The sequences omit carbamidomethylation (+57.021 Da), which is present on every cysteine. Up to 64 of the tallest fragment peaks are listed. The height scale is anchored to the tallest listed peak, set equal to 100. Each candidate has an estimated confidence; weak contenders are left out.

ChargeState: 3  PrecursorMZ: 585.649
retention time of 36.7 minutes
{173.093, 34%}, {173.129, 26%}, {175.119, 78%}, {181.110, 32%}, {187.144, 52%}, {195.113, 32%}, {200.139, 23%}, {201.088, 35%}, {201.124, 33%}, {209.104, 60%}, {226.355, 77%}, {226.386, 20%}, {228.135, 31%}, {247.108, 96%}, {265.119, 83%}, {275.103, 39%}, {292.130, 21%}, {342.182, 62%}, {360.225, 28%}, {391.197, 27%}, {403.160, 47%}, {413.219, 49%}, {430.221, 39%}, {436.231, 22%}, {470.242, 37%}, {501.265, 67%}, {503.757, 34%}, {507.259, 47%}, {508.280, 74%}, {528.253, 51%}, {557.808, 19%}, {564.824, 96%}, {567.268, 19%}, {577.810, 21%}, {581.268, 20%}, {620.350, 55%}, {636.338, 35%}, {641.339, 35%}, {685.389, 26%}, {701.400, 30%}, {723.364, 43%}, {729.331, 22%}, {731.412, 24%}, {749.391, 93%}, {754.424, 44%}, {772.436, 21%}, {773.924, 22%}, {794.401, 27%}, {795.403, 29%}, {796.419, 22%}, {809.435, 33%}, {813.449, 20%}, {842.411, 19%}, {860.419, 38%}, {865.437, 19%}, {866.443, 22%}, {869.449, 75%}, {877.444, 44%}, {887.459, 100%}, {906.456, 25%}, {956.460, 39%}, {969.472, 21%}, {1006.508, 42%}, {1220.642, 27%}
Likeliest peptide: HANIVTLHDLIHTDR
Est. probability: 0.99
Could also be: none in contention
Formula: C76H123N25O23
Calculated mass: 1753.9224 Da
Share of listed intensity explained: 26%
Backbone bonds with an ion: 11 of 14
Organism: Homo sapiens
Precursor neutral mass: 1753.925 Da
Order taken from the database: N3-I4, T6-L7, T13-D14
Fragment annotation:
175.119,y_1
391.197,y_3
528.253,y_4
641.339,y_5
754.424,y_6
869.449,y_7
1006.508,y_8
503.757,y_8²⁺
1220.642,y_10
773.924,y_13²⁺
809.435,y_14²⁺
209.104,b_2
436.231,b_4
501.265,b_9²⁺
557.808,b_10²⁺
181.110,a_2

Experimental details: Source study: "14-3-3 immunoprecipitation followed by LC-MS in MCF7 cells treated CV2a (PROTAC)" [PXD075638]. This sample is of Homo sapiens origin. The sample: strain: MCF7; material: cells; extract: pan-14-3-3 immunoprecipitation. The protein sample was treated with trypsin for digestion. Which instrument and fragmentation? Orbitrap Exploris 480 and HCD.